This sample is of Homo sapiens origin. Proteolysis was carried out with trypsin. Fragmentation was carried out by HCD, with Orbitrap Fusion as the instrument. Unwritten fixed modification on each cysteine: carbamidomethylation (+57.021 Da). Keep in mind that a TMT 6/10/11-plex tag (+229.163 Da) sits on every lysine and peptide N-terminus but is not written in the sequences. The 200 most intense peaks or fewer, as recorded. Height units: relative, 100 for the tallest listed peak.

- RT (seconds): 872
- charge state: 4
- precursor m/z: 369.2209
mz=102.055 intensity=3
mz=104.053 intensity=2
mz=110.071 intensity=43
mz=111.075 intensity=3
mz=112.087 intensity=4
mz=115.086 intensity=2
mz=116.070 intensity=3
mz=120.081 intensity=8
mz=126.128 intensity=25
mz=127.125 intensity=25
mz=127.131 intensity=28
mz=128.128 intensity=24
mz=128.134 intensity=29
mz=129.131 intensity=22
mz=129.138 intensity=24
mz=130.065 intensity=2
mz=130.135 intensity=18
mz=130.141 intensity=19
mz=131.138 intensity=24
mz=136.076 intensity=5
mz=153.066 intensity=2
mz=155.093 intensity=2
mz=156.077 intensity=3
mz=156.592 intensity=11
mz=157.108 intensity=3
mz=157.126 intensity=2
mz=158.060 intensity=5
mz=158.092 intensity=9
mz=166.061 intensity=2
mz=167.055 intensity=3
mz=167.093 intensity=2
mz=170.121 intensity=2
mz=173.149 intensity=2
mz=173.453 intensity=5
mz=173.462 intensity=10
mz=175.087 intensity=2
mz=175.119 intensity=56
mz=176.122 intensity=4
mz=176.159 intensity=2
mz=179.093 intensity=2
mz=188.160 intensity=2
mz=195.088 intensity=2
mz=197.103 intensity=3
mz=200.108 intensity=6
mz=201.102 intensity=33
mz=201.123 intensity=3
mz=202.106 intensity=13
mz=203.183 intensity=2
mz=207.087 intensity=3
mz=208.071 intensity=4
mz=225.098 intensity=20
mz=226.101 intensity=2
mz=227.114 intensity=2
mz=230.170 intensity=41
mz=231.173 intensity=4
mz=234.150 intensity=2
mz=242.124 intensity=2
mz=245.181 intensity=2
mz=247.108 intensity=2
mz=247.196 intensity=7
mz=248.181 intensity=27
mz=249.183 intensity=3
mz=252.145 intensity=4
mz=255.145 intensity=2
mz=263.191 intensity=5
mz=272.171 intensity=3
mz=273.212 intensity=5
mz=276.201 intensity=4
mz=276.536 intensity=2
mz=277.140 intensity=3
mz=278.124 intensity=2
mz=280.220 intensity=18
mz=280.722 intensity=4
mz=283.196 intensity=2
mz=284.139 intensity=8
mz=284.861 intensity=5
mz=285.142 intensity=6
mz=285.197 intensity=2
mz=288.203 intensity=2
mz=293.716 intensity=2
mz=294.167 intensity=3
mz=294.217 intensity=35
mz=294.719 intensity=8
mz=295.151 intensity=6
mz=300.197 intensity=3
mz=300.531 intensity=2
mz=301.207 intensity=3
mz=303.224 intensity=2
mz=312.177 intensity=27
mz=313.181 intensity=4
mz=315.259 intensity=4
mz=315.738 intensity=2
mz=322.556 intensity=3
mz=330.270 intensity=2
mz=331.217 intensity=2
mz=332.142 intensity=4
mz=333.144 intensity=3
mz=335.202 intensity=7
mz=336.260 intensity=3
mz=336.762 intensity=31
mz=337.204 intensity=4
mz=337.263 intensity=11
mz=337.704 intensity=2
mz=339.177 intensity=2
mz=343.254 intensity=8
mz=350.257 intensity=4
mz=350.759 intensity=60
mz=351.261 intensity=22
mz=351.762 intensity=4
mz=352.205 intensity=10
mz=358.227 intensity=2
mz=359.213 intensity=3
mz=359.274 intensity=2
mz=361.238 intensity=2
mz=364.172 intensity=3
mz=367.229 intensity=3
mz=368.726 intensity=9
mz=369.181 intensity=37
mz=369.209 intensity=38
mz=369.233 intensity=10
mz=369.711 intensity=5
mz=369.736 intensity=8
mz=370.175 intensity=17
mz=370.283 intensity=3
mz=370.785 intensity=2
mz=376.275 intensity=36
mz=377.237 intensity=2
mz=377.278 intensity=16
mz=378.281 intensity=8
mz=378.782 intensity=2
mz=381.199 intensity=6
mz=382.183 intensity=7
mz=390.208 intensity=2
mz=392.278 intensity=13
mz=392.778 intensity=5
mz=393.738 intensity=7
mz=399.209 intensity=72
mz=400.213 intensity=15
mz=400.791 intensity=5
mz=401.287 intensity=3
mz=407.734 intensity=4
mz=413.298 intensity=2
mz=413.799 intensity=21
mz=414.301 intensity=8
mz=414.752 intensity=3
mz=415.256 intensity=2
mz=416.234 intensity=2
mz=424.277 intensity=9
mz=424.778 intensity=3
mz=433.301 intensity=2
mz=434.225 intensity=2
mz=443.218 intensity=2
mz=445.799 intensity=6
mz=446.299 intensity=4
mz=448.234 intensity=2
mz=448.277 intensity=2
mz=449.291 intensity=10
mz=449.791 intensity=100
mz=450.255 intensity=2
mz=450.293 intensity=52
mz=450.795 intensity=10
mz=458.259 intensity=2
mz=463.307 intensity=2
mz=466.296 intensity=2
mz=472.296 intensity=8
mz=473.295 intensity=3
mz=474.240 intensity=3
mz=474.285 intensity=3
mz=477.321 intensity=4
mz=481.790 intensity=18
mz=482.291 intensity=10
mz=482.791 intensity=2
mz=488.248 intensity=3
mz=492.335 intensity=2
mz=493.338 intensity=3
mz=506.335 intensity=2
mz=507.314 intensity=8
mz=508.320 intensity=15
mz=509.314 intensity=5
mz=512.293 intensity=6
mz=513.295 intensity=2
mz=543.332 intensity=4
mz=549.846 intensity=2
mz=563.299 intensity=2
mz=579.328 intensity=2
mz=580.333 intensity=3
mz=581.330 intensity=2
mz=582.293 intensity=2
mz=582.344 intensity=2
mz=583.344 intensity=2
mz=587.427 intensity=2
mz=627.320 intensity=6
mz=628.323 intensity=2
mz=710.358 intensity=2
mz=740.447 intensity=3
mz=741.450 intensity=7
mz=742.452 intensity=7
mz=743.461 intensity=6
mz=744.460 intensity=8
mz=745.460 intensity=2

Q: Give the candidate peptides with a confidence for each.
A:
1. KLM(ox)DLSHR [confident, 99%]

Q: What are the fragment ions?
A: 104.053 -> imm. M, 110.071 -> imm. H, 111.075 -> imm. H isotope, 112.087 -> imm. R-NH3, 126.128 -> reporter ion, 127.125 -> reporter ion, 127.131 -> reporter ion, 128.128 -> reporter ion, 128.134 -> reporter ion, 129.131 -> reporter ion, 129.138 -> reporter ion, 130.135 -> reporter ion, 130.141 -> reporter ion, 131.138 -> reporter ion, 156.592 -> y2++, 157.108 -> y1-H2O+, 158.092 -> y1-NH3+, 175.119 -> y1+, 176.122 -> y1+ isotope, 200.108 -> y3++, 230.170 -> intact tag, 231.173 -> intact tag isotope, 294.167 -> y2-H2O+, 294.217 -> b1++, 294.719 -> b1++ isotope, 295.151 -> y2-NH3+, 312.177 -> y2+, 313.181 -> y2+ isotope, 350.759 -> b2++, 351.261 -> b2++ isotope, 351.762 -> b2++ 2nd isotope, 381.199 -> y3-H2O+, 382.183 -> y3-NH3+, 399.209 -> y3+, 400.213 -> y3+ isotope, 424.277 -> b3++, 424.778 -> b3++ isotope, 481.790 -> b4++, 482.291 -> b4++ isotope, 482.791 -> b4++ 2nd isotope, 512.293 -> y4+, 513.295 -> y4+ isotope, 587.427 -> b1+, 627.320 -> y5+, 628.323 -> y5+ isotope, 710.358 -> y6-CH4SO+